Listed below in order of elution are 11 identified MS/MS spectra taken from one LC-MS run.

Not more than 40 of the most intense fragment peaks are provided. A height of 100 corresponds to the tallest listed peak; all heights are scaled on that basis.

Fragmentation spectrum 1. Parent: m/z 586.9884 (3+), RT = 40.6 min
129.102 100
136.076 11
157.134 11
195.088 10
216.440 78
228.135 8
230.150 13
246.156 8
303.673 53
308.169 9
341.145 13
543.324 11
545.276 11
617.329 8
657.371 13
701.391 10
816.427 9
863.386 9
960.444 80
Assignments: 246.156 -> y2+ +AR; 617.329 -> y5+ +IEE; 863.386 -> y7+ +MD; 960.444 -> y8+ +P; 230.150 -> b2+ +TK
Shortlist:
- TKNITLKPMDIEEAR 90%
Elemental formula: C75H131N21O25S; Mass error: +5.0 ppm; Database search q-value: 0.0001; Order taken from the database: T1-K2, N3-K7, M9-D10, I11-E13, A14-R15

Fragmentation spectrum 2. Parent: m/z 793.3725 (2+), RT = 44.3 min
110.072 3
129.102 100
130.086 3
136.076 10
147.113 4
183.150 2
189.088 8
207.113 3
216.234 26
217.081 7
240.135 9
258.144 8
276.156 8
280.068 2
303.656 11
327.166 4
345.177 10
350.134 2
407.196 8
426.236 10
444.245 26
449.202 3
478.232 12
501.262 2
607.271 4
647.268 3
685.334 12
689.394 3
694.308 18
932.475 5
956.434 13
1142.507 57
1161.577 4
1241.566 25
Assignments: 147.113 -> y1+ +K; 276.156 -> y2+ +E; 407.196 -> y3+ +M; 478.232 -> y4+ +A; 607.271 -> y5+ +E; 694.308 -> y6+ +S; 956.434 -> y8+ +YV; 1142.507 -> y10+ +GE; 1241.566 -> y11+ +V; 685.334 -> y12++ +K; 217.081 -> b2+ +SE; 345.177 -> b3+ +K; 444.245 -> b4+ +V; 501.262 -> b5+ +G; 129.102 -> y1-H2O+; 130.086 -> y1-NH3+; 258.144 -> y2-H2O+; 327.166 -> b3-H2O+; 426.236 -> b4-H2O+; 189.088 -> a2+; 350.134 -> internal GEY; 449.202 -> internal VGEY; 136.076 -> immonium Y
Shortlist:
- SEKVGEYVSEAMEK 99%
Elemental formula: C67H108N16O26S; Mass error: -2.3 ppm; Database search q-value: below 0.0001; Order taken from the database: S1-E2, Y7-V8

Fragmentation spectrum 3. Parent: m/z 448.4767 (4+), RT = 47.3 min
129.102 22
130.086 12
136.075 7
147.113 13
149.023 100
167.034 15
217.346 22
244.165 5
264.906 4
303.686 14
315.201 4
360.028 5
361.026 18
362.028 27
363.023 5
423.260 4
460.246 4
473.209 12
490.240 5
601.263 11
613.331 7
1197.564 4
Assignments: 147.113 -> y1+ +K; 423.260 -> y3+ +YL; 460.246 -> y7++; 473.209 -> b4+; 601.263 -> b5+ +Q; 129.102 -> y1-H2O+; 130.086 -> y1-NH3+; 136.075 -> immonium Y
Shortlist:
- SRNDQVATDMHLYLK 90%
Elemental formula: C76H123N23O25S; Mass error: -0.2 ppm; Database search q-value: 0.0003; Order taken from the database: S1-D4, V6-T8, D9-L12, Y13-L14

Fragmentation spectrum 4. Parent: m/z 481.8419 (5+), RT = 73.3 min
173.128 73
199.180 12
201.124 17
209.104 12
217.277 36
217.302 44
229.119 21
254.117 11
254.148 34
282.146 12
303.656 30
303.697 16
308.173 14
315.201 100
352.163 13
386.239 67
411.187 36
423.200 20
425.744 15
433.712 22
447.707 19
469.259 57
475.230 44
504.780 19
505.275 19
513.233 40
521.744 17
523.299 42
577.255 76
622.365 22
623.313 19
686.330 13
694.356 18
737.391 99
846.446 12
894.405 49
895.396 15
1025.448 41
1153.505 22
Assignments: 315.201 -> y3+ +PAK; 386.239 -> y4+ +A; 523.299 -> y5+ +H; 622.365 -> y6+ +V; 737.391 -> y7+ +D; 425.744 -> y8++ +I; 469.259 -> y9++ +S; 504.780 -> y10++ +A; 894.405 -> b7+; 447.707 -> b7++; 1025.448 -> b8+ +M; 513.233 -> b8++; 1153.505 -> b9+ +Q; 577.255 -> b9++; 201.124 -> y2-NH3+; 209.104 -> internal HA; 229.119 -> internal ID; 308.173 -> internal VHA; 352.163 -> internal DVH; 423.200 -> internal DVHA
Shortlist:
- MKARDEYMQMLASIDVHAPAK 99%
Elemental formula: C103H169N29O31S3; Mass error: +1.2 ppm; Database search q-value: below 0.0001; Order taken from the database: M1-Y7, M10-L11, P19-K21

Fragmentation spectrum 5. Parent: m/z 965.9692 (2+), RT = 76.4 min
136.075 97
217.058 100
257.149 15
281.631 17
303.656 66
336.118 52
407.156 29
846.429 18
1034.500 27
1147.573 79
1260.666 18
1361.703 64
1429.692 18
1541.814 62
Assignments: 1034.500 -> y9+; 1147.573 -> y10+ +L; 1260.666 -> y11+ +I; 1361.703 -> y12+ +T; 336.118 -> b3+ +GDY; 407.156 -> b4+ +A; 136.075 -> immonium Y
Shortlist:
- GDYAYTILDLDETDKAK 90%
Elemental formula: C85H131N19O32; Mass error: +1.6 ppm; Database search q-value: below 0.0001; Order taken from the database: G1-Y3, D9-K17

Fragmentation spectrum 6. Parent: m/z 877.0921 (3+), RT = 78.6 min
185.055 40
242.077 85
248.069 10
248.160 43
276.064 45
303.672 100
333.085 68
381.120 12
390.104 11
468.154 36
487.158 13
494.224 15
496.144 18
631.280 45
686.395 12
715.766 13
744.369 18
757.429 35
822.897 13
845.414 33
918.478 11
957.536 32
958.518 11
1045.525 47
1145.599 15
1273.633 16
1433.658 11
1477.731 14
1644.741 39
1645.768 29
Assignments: 686.395 -> y6+; 757.429 -> y7+ +A; 957.536 -> y9+ +SL; 1145.599 -> y11+ +GM; 1477.731 -> y14+ +FGQ; 918.478 -> y17++ +ETK
Shortlist:
- VSYQDSNETKFGQGMSLAQALQAR 90%
Elemental formula: C111H177N33O39S; Mass error: -2.2 ppm; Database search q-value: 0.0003; Order taken from the database: V1-N7, E8-K10, F11-Q13, G14-M15, S16-L17, Q19-R24

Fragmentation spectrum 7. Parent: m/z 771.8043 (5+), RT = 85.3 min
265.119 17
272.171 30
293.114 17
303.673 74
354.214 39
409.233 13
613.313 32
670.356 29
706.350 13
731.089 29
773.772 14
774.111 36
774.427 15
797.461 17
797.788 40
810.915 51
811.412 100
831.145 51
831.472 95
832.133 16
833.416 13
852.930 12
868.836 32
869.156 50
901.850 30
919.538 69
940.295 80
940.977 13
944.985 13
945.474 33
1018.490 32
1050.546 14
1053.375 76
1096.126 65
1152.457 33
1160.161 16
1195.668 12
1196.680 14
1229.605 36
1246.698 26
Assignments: 919.538 -> y17++; 1096.126 -> y20++ +PQK; 731.089 -> y20+++; 1160.161 -> y22++ +GA; 773.772 -> y22+++; 1195.668 -> y23++ +A; 797.461 -> y23+++; 831.145 -> y24+++ +T; 868.836 -> y25+++ +I; 901.850 -> y26+++ +V; 293.114 -> b2+ +YE; 940.295 -> b8+; 1053.375 -> b9+ +L; 1152.457 -> b10+ +V; 265.119 -> a2+; 354.214 -> internal PQK; 774.111 -> y22+++ isotope; 831.472 -> y24+++ isotope
Shortlist:
- YEDC[Carbamidomethyl]ADADLVVITAGAPQKPGETRLDLVGKNLAINK 90%
Elemental formula: C167H276N46O56S; Mass error: -0.9 ppm; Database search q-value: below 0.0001; Order taken from the database: Y1-E2, D3-D8, G15-A16, P17-K19, P20-K36

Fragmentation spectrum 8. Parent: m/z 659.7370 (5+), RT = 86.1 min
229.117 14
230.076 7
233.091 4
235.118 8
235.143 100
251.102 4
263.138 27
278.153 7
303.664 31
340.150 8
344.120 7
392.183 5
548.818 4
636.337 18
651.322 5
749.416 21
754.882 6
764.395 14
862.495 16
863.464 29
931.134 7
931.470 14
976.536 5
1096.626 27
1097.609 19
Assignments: 278.153 -> y2+ +MK; 636.337 -> y6+; 749.416 -> y7+ +I; 862.495 -> y8+ +I; 1096.626 -> y10+ +PH; 548.818 -> y10++; 263.138 -> b2+ +YV; 392.183 -> b3+ +E; 235.143 -> a2+; 229.117 -> internal VE; 235.118 -> internal PH
Shortlist:
- YVEIDAAEHDRVTSQISHFPHIIASSLMK 90%
Elemental formula: C146H228N40O45S; Mass error: -0.5 ppm; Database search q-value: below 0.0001; Order taken from the database: Y1-V2, I4-F19, P20-H21, A24-L27, M28-K29

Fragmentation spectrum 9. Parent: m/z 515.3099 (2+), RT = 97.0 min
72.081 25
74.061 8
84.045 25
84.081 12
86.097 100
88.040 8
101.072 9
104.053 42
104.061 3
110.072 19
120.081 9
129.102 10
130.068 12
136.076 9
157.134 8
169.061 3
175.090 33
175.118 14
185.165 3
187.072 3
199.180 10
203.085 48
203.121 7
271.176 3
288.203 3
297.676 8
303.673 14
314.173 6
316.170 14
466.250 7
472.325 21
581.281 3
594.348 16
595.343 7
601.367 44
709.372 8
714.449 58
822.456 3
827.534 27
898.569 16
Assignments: 175.118 -> y1+ +R; 288.203 -> y2+ +L; 472.325 -> y4+ +AI; 601.367 -> y5+ +E; 714.449 -> y6+ +L; 827.534 -> y7+ +I; 898.569 -> y8+ +A; 203.085 -> b2+ +MA; 316.170 -> b3+ +I; 271.176 -> y2-NH3+; 175.090 -> a2+; 314.173 -> internal LEA; 84.045 -> immonium E-H2O; 86.097 -> immonium L/I; 104.053 -> immonium M
Shortlist:
- MAILEAILR 99%
Elemental formula: C46H84N12O12S; Mass error: +0.0 ppm; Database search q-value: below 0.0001; Order taken from the database: A6-I7

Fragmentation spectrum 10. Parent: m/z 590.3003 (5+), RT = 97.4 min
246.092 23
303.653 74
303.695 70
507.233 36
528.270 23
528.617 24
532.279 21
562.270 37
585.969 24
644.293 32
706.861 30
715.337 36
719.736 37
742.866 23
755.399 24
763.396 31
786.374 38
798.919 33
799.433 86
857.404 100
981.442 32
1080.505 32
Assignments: 507.233 -> y4+; 644.293 -> y5+ +H; 715.337 -> y6+ +A; 786.374 -> y7+ +A; 857.404 -> y8+ +A; 528.270 -> y15+++; 981.442 -> b9+; 1080.505 -> b10+ +V
Shortlist:
- MDYGKVASEVITAVGKDNLVAAAHC[Carbamidomethyl]ATR 90%
Elemental formula: C125H207N37O41S2; Mass error: -1.4 ppm; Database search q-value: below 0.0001; Order taken from the database: M1-E9, I11-A13, V14-V20, C25-R28

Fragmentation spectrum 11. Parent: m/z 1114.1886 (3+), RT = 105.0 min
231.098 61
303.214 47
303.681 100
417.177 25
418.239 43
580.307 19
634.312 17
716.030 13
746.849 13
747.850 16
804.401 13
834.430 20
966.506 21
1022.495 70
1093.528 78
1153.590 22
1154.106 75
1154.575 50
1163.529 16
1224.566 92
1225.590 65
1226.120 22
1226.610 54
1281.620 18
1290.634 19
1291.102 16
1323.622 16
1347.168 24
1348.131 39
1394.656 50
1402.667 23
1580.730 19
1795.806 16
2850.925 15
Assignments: 303.214 -> y2+ +RK; 418.239 -> y3+ +D; 634.312 -> y5+ +TD; 834.430 -> y7+ +SI; 1022.495 -> y9+ +GM; 1093.528 -> y10+ +A; 1224.566 -> y11+ +M; 1323.622 -> y12+ +V; 1394.656 -> y13+ +A; 1580.730 -> y15+ +AD; 1795.806 -> y17+ +SQ; 1290.634 -> y25++; 1348.131 -> y26++ +D; 231.098 -> b2+ +TE; 746.849 -> y14-NH3++; 1281.620 -> y25-H2O++; 417.177 -> internal PGFD
Shortlist:
- TENPGFDAALNTVQSSQADAVMAGMSITDDRK 90%
Elemental formula: C137H222N40O53S2; Mass error: +2.8 ppm; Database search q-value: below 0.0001; Order taken from the database: T1-E2, N3-F6, A8-S15, S16-Q17, A18-D19, G24-M25, S26-I27, T28-D29, R31-K32

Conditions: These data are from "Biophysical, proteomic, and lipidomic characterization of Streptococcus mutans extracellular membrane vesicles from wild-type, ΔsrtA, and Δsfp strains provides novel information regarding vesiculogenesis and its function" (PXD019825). Species sampled: Streptococcus mutans serotype C. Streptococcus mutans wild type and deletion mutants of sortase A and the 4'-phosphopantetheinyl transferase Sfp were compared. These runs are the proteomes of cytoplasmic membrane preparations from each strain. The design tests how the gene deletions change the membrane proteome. Sample conditions: material: cytoplasmic membrane; medium: Terleckyj defined medium; genotype: wild type. Protein digestion was performed with trypsin. Instrument = Q Exactive HF.